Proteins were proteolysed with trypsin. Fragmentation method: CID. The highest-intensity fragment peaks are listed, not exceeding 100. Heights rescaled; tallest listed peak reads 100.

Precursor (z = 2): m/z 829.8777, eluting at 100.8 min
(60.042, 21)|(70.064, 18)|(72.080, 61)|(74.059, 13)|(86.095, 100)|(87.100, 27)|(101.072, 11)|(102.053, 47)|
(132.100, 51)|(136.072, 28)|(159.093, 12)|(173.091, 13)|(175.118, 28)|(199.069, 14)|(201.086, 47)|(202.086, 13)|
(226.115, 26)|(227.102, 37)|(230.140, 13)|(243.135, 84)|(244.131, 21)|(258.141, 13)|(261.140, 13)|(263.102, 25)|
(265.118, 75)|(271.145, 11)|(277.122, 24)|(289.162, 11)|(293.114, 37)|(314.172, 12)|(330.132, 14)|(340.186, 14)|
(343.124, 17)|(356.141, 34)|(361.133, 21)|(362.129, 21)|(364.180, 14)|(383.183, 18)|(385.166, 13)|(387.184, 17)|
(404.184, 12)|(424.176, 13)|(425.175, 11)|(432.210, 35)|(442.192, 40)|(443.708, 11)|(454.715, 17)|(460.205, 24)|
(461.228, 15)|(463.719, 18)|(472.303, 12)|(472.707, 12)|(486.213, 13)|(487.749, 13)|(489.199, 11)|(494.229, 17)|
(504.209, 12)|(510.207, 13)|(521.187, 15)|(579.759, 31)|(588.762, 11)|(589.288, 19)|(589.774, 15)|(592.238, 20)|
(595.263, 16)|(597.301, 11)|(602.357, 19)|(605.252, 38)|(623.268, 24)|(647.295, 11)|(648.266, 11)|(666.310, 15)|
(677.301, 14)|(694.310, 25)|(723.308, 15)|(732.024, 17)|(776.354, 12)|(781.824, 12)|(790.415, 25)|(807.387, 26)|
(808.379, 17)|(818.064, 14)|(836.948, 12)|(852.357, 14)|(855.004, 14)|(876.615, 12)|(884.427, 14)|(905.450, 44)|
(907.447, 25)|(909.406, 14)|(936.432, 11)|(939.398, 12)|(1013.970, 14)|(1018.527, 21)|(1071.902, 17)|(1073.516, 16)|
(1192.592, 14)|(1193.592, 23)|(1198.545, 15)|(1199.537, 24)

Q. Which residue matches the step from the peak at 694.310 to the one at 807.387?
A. A residue mass of 113.084, that of leucine or isoleucine (L/I), matches the observed gap of 113.077.

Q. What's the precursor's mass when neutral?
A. Neutral mass = 2 × (m/z − 1.00728) = 1657.741 Da.

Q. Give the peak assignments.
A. 132.100 [y1 +L]; 261.140 [y2 +E]; 461.228 [y4 +EA]; 723.308 [y6 +DF]; 852.357 [y7 +E]; 1199.537 [y10 +YAL]; 361.133 [b4]; 460.205 [b5 +V]; 623.268 [b6 +Y]; 694.310 [b7 +A]; 807.387 [b8 +L]; 936.432 [b9 +E]; 1198.545 [b11 +DF]; 243.135 [y2-H2O]; 314.172 [y3-H2O]; 343.124 [b4-H2O]; 442.192 [b5-H2O]; 605.252 [b6-H2O]; 432.210 [a5]; 666.310 [a7]; 521.187 [internal-EDFE]; 72.080 [immonium V]; 74.059 [immonium T]; 86.095 [immonium L/I]

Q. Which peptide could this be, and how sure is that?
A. GSDTVYALEDFEAEL
Confidence in the match: 0.99
Looks chimeric with: EYPEEFIQTGVSSIDGMNTLVR/3 at m/z 829.07, with 175.118 [y1]; 293.114 [b2]; 602.357 [y5]; 905.450 [y8]; 1018.527 [y9]; 1192.592 [y11]